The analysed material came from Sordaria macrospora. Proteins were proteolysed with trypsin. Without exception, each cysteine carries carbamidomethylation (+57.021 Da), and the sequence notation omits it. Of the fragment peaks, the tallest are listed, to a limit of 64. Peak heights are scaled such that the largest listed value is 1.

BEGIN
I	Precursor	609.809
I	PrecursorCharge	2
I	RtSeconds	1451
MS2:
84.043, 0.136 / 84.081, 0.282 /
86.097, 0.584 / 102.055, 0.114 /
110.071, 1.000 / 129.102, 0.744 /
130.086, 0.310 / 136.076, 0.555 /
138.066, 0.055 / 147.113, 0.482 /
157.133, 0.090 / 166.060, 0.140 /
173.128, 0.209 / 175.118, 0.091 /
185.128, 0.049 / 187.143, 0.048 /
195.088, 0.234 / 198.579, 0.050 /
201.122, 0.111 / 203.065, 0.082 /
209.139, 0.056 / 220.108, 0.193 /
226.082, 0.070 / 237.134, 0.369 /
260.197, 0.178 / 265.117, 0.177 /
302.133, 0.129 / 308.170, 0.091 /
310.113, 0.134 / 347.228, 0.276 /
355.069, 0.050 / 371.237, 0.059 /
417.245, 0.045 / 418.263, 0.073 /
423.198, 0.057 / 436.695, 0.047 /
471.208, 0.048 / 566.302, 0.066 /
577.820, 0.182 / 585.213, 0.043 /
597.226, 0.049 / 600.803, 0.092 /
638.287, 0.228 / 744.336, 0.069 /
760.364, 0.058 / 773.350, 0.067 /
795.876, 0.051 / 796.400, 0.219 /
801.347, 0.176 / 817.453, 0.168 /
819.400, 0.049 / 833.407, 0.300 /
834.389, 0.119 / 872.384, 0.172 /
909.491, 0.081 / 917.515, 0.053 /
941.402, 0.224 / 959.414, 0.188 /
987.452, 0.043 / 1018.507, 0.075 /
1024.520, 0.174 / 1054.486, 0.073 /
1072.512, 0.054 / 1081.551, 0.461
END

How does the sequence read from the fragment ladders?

Converting the precursor at m/z 609.809 (2+) to neutral mass gives 1217.603 Da.

From a start of water plus a proton (19.018), the y ions read from the C-terminal end:
y1 147.113: +128.095 = K
y2 260.197: +113.084 = L/I
y3 347.228: +87.031 = S
y4 418.263: +71.035 = A
y ion 909.491: +491.228 = an unresolved gap
y ion 1024.520: +115.029 = D
y ion 1081.551: +57.031 = G
Difference between MH+ and the last y ion: 137.06 = H

b ladder from the N-terminus, baseline proton = 1.007:
b2 195.088: +194.081 = maybe G + H; order not shown
b3 310.113: +115.025 = D
b4 423.198: +113.085 = L/I
b6 638.287: +215.089 = maybe N + T, or Q + S; order not shown
b7 801.347: +163.060 = Y
b8 872.384: +71.037 = A
b9 959.414: +87.030 = S
b10 1072.512: +113.098 = L/I
Gap between the last b ion and the whole peptide (MH+, less water): 128.09 = K

Reading, N- to C-terminus: HGDL[215.089 Da]YASLK (unresolved stretches are given as masses). L = Leu or Ile.

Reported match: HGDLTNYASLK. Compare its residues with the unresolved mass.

215.089: TN, 215.091 by calculation
The peptide's calculated mass is 1217.604 Da.

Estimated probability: 99%
Annotation: immonium K-NH3 at 84.081, immonium L/I at 86.097, immonium H at 110.071, y1-H2O+ at 129.102, y1-NH3+ at 130.086, immonium Y at 136.076, y1+ at 147.113, internal SL-CO at 173.128, b2+ at 195.088, internal SL at 201.122, y2+ at 260.197, b3+ at 310.113, y3+ at 347.228, y4+ at 418.263, b4+ at 423.198, b8++ at 436.695, b9-H2O++ at 471.208, prec-H2O++ at 600.803, b6+ at 638.287, a7+ at 773.350, b7+ at 801.347, b8+ at 872.384, y8+ at 909.491, b9-H2O+ at 941.402, b9+ at 959.414, y9+ at 1024.520, b10-H2O+ at 1054.486, b10+ at 1072.512, y10+ at 1081.551